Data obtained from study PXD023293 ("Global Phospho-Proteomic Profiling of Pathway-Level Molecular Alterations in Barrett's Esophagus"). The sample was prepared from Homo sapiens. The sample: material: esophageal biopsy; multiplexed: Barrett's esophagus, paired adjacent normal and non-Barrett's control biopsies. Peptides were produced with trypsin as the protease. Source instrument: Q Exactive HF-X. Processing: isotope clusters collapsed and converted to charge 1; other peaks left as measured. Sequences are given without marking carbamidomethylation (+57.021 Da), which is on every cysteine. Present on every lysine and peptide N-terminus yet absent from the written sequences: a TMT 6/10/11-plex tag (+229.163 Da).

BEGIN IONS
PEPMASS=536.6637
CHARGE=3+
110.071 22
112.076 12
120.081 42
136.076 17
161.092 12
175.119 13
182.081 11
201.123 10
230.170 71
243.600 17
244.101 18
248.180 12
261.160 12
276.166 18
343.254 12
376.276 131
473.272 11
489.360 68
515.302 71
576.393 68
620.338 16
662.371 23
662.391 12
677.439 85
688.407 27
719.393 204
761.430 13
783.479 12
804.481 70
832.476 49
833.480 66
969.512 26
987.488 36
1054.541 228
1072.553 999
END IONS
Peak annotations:
376.276	y1 +K
489.360	y2 +L
576.393	y3 +S
677.439	y4 +T
343.254	b1 +I
515.302	b3 +GD
662.371	b4 +F
719.393	b5 +G
832.476	b6 +L
804.481	a6
120.081	immonium F
230.170	tag ion
Call: IGDFGLVTSLK
Reliability: high, 99%
Elemental formula: C69[13C]8H128N14[15N]2O20
Mass error: -0.4 ppm
Bonds covered: 9 of 10
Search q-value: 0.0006
From protein: Interferon-induced, double-stranded RNA-activated protein kinase (EIF2AK2, P19525)
Residues: 430-440
Residues whose order the peaks leave open: G2-D3